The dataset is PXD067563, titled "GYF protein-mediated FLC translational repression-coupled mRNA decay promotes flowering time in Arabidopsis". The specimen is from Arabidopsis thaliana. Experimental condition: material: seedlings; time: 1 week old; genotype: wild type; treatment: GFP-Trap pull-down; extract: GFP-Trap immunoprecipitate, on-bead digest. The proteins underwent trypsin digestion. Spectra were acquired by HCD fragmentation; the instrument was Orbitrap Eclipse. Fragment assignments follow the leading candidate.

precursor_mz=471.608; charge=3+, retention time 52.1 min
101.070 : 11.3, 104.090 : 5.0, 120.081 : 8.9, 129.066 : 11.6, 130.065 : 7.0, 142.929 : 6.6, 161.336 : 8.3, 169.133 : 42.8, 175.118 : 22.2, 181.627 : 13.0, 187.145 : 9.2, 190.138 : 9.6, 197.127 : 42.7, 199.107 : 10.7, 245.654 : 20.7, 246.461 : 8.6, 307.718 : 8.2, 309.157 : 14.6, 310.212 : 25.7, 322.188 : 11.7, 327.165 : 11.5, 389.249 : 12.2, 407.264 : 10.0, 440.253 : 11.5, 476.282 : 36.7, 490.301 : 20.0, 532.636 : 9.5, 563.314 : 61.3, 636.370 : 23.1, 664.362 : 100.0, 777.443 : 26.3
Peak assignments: y1 +R 175.118 | y3 +TL 389.249 | y4 +S 476.282 | y5 +S 563.314 | y6 +T 664.362 | y7 +L 777.443 | b2 +PV 197.127 | b3 +L 310.212 | b4 +P 407.264 | b6 +TQ 636.370 | b5-H2O 490.301 | a2 169.133 | int PT 199.107 | int PTQ-H2O 309.157 | int PTQ 327.165 | imm(Q) 101.070
Peptide candidates:
#1 PVLPTQLTSSTLR, probability 0.99
Modified residues: none; Calculated monoisotopic mass: 1411.8035 Da; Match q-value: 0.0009; Neutral mass: 1411.802 Da; Stretches of unproven order: P1-V2, T5-Q6, T11-L12